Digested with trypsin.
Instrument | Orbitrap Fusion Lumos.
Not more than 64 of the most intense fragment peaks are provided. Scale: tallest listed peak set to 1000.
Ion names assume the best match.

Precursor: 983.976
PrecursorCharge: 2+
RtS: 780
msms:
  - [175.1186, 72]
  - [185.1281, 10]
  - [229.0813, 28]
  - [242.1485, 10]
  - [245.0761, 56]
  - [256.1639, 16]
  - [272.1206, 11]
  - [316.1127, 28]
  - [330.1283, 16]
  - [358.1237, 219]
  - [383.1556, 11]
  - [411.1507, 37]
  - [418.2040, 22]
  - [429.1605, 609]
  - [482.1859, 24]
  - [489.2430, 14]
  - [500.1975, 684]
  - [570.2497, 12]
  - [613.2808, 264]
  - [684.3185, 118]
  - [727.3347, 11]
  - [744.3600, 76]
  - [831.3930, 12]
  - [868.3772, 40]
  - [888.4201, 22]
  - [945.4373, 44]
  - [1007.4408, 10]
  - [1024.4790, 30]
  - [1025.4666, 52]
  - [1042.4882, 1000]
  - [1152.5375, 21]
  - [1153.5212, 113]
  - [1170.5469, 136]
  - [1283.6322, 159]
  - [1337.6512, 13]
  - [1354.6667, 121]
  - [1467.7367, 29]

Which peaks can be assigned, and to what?
175.1186 y1, 185.1281 AL internal, 229.0813 b2, 242.1485 LQ internal, 245.0761 DE internal, 256.1639 AAL internal, 316.1127 DEA internal, 330.1283 a3, 358.1237 b3, 411.1507 b4-H2O, 418.2040 y4, 429.1605 b4, 482.1859 b5-H2O, 489.2430 y5, 500.1975 b5, 613.2808 b6, 684.3185 b7, 727.3347 y8-NH3, 744.3600 y8, 831.3930 y9, 888.4201 y10, 945.4373 y11, 1024.4790 y12-H2O, 1025.4666 y12-NH3, 1042.4882 y12, 1152.5375 y13-H2O, 1153.5212 y13-NH3, 1170.5469 y13, 1283.6322 y14, 1337.6512 y15-NH3, 1354.6667 y15

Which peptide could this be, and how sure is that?
(+42.01)-ADEAALALQPGGSPSAAGADR
Estimated probability: 99%
Not ruled out: nothing close

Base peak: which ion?
The signal at m/z 1042.4882 corresponds to y12, namely the last 12 residues (PGGSPSAAGADR), charge 1+.

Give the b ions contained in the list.
b2, b3, b4, b5, b6 and b7.

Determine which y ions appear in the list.
y1, y4, y5, y8, y9, y10, y11, y12, y13, y14 and y15.

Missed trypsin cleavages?
There are none.